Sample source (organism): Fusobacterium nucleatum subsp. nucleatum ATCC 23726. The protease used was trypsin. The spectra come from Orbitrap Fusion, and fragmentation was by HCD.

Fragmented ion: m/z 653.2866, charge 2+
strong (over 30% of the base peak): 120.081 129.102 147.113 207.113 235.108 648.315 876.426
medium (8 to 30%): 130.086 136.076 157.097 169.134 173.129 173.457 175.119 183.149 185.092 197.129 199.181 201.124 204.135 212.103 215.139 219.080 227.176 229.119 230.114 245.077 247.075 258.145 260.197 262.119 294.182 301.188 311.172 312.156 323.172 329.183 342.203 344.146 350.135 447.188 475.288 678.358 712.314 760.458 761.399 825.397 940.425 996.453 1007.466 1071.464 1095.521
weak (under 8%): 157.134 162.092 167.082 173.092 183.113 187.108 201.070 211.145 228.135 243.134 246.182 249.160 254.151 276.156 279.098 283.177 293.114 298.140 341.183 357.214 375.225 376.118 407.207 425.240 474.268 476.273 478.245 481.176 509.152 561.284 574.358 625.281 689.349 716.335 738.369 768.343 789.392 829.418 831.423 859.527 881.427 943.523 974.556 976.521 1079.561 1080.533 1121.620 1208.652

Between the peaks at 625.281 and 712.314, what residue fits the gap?
A gap of 87.033 fits serine (S), residue mass 87.032.

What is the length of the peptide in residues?
Length: 11 residues.

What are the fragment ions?
| m/z | ion |
|---|---|
| 175.12 | y1 |
| 407.21 | y3 |
| 478.25 | y4 |
| 625.28 | y5 |
| 712.31 | y6 |
| 825.40 | y7 |
| 940.43 | y8 |
| 1071.46 | y9 |
| 235.11 | b2 |
| 481.18 | b4 |
| 561.28 | y5-CH4SO |
| 648.32 | y6-CH4SO |
| 761.40 | y7-CH4SO |
| 876.43 | y8-CH4SO |
| 1007.47 | y9-CH4SO |
| 207.11 | a2 |
| 120.08 | F immonium |

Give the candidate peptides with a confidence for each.
SFMDLSM(ox)ATMR
Confidence: almost certain
Probable second peptide in the scan: PSFDVSVVTQVK, charge 2, m/z 653.36; its peaks: y1 147.11, b2 185.09, y2 246.18, b4 447.19, y4 475.29, y5 574.36, y7 760.46, b8 831.42, y8 859.53, y9 974.56, y10 1121.62, y11 1208.65